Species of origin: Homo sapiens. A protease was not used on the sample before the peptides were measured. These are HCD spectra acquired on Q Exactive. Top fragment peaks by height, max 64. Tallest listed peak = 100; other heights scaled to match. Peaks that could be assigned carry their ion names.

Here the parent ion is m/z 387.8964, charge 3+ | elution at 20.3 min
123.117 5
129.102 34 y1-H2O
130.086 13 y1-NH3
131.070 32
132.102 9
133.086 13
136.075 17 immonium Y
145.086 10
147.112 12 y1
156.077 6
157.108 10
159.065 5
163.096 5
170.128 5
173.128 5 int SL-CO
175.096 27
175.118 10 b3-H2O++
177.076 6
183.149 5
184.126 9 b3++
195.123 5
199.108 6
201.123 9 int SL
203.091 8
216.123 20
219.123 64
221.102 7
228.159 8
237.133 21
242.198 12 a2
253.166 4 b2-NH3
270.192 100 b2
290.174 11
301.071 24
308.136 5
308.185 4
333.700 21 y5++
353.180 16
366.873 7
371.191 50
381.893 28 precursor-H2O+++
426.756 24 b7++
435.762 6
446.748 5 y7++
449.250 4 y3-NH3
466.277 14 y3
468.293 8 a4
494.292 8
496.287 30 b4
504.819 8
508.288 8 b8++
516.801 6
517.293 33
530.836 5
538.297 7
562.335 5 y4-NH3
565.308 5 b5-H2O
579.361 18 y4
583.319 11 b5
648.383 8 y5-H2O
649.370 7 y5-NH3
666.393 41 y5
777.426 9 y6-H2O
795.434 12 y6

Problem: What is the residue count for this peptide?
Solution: Residues: 9.

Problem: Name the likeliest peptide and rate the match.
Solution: RLPESLRYK, probability 0.99

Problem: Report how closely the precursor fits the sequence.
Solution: The expected m/z is 387.8961, making the error +0.7 ppm.

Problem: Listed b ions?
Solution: b2, b3, b4, b5, b7 and b8.